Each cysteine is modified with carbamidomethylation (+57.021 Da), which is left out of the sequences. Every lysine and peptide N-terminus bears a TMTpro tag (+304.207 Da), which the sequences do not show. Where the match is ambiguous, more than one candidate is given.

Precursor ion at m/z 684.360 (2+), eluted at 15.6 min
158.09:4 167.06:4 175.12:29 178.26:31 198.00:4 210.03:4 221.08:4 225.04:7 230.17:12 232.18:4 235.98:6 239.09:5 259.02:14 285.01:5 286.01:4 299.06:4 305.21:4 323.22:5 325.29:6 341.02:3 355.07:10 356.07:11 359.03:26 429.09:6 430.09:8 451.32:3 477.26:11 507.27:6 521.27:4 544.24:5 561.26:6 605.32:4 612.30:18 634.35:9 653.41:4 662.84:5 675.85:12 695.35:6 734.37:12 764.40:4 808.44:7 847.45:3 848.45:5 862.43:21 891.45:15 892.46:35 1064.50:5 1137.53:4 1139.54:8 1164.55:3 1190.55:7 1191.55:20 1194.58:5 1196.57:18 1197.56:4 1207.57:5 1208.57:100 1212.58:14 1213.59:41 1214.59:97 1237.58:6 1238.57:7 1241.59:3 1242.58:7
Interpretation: GDQELSSTAR
How sure: very likely, 90%
Modified residues: only the fixed ones
Elemental formula: C49[13C]7H95N15[15N]2O22
Theoretical neutral mass: 1366.7013 Da
Cleavages seen: 5 of 9
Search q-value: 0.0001
Protein's organism: Mus musculus
Fragment matches:
  158.09 y1-NH3
  175.12 y1
  305.21 tag ion
  477.26 b2
  521.27 y5
  605.32 b3
  634.35 y6
  675.85 precursor-NH3^2+
  734.37 b4
  847.45 b5
  891.45 y8

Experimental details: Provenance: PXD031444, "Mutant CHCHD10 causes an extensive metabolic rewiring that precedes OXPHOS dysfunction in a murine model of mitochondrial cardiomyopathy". Sample source (organism): Mus musculus. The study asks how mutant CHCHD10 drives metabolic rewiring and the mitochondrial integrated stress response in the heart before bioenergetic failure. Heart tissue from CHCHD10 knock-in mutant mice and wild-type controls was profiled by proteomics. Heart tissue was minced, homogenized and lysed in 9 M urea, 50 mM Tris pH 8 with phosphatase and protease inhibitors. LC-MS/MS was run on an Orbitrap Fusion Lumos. Recorded for this sample: material: heart. Proteins were cut into peptides with trypsin. Setup: Orbitrap Fusion Lumos, HCD.